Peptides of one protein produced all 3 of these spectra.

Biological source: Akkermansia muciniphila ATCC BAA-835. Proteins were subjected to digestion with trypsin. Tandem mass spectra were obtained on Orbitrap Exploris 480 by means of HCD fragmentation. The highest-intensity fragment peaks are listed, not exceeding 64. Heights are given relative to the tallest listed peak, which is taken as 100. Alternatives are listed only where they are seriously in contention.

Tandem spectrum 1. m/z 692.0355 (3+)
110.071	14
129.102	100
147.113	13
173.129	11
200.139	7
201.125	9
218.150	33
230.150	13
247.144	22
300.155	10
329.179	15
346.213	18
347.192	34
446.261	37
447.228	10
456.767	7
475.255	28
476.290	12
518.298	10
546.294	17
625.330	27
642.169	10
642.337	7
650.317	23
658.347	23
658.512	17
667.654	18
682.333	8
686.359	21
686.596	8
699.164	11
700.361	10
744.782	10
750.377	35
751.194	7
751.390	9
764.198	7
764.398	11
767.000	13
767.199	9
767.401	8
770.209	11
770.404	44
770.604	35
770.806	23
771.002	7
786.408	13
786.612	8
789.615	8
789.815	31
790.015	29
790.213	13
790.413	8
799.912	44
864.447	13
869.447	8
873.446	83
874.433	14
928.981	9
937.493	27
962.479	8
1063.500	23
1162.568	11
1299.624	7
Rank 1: VTKFVTVHVTGGRTEDEAK, secure, 99%
What each peak is:
  147.113 y1
  218.150 y2
  347.192 y3
  1063.500 y10
  1162.568 y11
  1299.624 y12
  650.317 y12²⁺
  750.377 y14²⁺
  799.912 y15²⁺
  873.446 y16²⁺
  937.493 y17²⁺
  625.330 y17³⁺
  201.125 b2
  476.290 b4
  456.767 b8²⁺
  864.447 b16²⁺
  928.981 b17²⁺
  129.102 y1-H2O
  200.139 y2-H2O
  329.179 y3-H2O
  173.129 a2
  686.359 p-NH3³⁺
  110.071 imm. H

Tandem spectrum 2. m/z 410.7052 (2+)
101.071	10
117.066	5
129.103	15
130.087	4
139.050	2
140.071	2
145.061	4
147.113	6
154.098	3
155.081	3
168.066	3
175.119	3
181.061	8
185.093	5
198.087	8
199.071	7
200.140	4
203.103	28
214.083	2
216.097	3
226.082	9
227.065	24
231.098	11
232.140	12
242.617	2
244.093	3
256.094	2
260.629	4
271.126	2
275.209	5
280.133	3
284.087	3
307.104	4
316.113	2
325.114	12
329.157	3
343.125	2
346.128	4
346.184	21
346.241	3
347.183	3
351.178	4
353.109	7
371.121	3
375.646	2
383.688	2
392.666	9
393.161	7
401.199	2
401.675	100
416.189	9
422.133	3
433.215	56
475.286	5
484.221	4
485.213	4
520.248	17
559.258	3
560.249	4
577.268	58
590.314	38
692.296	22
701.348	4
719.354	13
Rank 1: TEDEAKK, secure, 99%
What each peak is:
  147.113 y1
  275.209 y2
  346.241 y3
  475.286 y4
  590.314 y5
  719.354 y6
  231.098 b2
  346.128 b3
  129.103 y1-H2O
  130.087 y1-NH3
  701.348 y6-H2O
  351.178 y6-H2O²⁺
  203.103 a2
Likely also present: QDGSSNGR/2 at m/z 410.68, with y1 175.119, y2 232.140, b2 244.093, y3 346.184, y4 433.215, y5 520.248, y6 577.268, y7 692.296

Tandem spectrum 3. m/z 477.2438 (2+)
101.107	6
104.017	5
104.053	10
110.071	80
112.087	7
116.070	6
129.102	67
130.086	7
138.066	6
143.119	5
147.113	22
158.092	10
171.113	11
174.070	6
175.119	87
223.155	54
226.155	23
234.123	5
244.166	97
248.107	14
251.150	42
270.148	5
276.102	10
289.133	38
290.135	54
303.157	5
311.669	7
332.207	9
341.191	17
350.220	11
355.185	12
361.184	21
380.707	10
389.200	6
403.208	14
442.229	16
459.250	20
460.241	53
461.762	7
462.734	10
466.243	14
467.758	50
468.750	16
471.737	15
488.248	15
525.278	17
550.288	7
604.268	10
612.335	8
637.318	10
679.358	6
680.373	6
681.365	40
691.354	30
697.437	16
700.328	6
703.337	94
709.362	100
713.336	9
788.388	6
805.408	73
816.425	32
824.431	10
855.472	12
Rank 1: HIVQDGER, secure, 99%
What each peak is:
  175.119 y1
  361.184 y3
  604.268 y5
  703.337 y6
  816.425 y7
  251.150 b2
  350.220 b3
  158.092 y1-NH3
  332.207 b3-H2O
  223.155 a2
  110.071 imm. H
  112.087 imm. R-NH3

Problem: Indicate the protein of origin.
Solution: Arginine biosynthesis bifunctional protein ArgJ (argJ, B2UKZ7).

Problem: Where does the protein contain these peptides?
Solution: HIVQDGER (272-279), VTKFVTVHVTGGRTEDEAK (280-298), TEDEAKK (293-299).

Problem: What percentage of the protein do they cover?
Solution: 28 of the 417 residues, or 7%.